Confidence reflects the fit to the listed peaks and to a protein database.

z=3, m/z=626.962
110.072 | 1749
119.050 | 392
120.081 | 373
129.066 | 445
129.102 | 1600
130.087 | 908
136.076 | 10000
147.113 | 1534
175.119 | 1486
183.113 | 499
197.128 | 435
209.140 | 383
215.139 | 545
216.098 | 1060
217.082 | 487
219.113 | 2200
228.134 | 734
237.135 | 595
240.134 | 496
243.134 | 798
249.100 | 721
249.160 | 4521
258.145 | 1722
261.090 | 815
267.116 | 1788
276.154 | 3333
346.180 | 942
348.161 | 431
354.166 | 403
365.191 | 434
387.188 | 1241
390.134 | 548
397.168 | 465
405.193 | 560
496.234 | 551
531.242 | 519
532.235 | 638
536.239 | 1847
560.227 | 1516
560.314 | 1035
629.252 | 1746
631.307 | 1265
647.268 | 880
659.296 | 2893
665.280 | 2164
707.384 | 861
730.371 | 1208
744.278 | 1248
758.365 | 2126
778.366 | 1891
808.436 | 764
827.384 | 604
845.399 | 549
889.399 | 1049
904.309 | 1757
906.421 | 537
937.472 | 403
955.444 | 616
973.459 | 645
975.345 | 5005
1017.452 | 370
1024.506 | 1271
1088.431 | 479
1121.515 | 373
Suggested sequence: YMQHVVSQQLEMEEK
Confidence: very high, 99%
Explained intensity: 62% | Cleavages seen: 11 of 14 | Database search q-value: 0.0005 | Precursor neutral mass: 1877.864 Da
Fragment ions:
110.072 | 1749 "Imm-H"
119.050 | 392 "n/a"
120.081 | 373 "n/a"
129.066 | 445 "n/a"
129.102 | 1600 "y1-H2O"
130.087 | 908 "y1-NH3"
136.076 | 10000 "Imm-Y"
147.113 | 1534 "y1"
175.119 | 1486 "n/a"
183.113 | 499 "n/a"
197.128 | 435 "n/a"
209.140 | 383 "int(HV-CO)"
215.139 | 545 "int(LE-CO)"
216.098 | 1060 "int(SQ)"
217.082 | 487 "n/a"
219.113 | 2200 "n/a"
228.134 | 734 "n/a"
237.135 | 595 "int(HV)"
240.134 | 496 "n/a"
243.134 | 798 "int(LE)"
249.100 | 721 "n/a"
249.160 | 4521 "n/a"
258.145 | 1722 "y2-H2O"
261.090 | 815 "int(EM)"
267.116 | 1788 "a2"
276.154 | 3333 "y2"
346.180 | 942 "n/a"
348.161 | 431 "n/a"
354.166 | 403 "n/a"
365.191 | 434 "int(QHV)"
387.188 | 1241 "y3-H2O"
390.134 | 548 "int(EME)"
397.168 | 465 "int(MQH)"
405.193 | 560 "y3"
496.234 | 551 "int(MQHV)"
531.242 | 519 "n/a"
532.235 | 638 "a4"
536.239 | 1847 "y4"
560.227 | 1516 "b4"
560.314 | 1035 "n/a"
629.252 | 1746 "n/a"
631.307 | 1265 "n/a"
647.268 | 880 "y5-H2O"
659.296 | 2893 "b5"
665.280 | 2164 "y5"
707.384 | 861 "n/a"
730.371 | 1208 "a6"
744.278 | 1248 "n/a"
758.365 | 2126 "b6"
778.366 | 1891 "y6"
808.436 | 764 "n/a"
827.384 | 604 "b7-H2O"
845.399 | 549 "b7"
889.399 | 1049 "y7-NH3"
904.309 | 1757 "n/a"
906.421 | 537 "y7"
937.472 | 403 "n/a"
955.444 | 616 "b8-H2O"
973.459 | 645 "b8"
975.345 | 5005 "n/a"
1017.452 | 370 "y8-NH3"
1024.506 | 1271 "n/a"
1088.431 | 479 "n/a"
1121.515 | 373 "y9"

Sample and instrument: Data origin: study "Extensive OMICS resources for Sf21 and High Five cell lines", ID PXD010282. Organisms in this study: Spodoptera frugiperda and Trichoplusia ni. Sample conditions: strain: Sf21; material: cells; extract: tryptic peptides, high pH reversed-phase prefractionated; method: MaxQuant Andromeda peak list, HCD FTMS. The proteins had been digested by trypsin. Fragments with a clear isotope pattern were recalculated as singly charged ions.